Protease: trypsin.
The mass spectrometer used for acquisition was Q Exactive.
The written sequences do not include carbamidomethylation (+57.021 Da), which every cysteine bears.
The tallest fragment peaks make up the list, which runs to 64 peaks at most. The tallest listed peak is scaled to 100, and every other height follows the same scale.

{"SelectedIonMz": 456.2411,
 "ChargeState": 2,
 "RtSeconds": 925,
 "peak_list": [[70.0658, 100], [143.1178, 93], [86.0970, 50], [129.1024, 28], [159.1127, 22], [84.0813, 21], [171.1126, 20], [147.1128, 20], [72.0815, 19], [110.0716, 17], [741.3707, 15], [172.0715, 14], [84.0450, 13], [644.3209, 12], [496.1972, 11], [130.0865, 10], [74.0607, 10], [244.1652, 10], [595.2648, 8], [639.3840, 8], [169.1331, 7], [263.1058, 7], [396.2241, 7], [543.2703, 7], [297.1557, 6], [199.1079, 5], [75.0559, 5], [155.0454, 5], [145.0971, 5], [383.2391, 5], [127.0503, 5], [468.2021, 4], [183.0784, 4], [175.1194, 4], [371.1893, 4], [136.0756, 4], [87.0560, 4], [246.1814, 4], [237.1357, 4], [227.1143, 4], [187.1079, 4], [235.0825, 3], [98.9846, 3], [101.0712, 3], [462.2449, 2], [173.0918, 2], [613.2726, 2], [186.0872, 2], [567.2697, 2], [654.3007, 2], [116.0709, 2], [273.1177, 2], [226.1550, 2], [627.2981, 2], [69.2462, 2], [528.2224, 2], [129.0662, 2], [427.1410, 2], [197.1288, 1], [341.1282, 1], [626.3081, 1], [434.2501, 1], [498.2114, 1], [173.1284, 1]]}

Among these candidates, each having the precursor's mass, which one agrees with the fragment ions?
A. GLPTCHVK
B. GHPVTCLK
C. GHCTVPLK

A = GLPTCHVK.

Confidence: 0.99
Peak annotations: 70.07 is imm P; 72.08 is imm V; 74.06 is imm T; 84.08 is imm K-NH3; 86.10 is imm L/I; 110.07 is imm H; 129.10 is y1-H2O; 130.09 is y1-NH3; 143.12 is a2; 147.11 is y1; 171.11 is b2; 199.11 is internal PT; 237.14 is internal HV; 246.18 is y2; 371.19 is y6++; 383.24 is y3; 496.20 is internal PTCH; 498.21 is internal TCHV; 543.27 is y4; 595.26 is internal PTCHV; 626.31 is y5-H2O; 627.30 is y5-NH3; 644.32 is y5; 741.37 is y6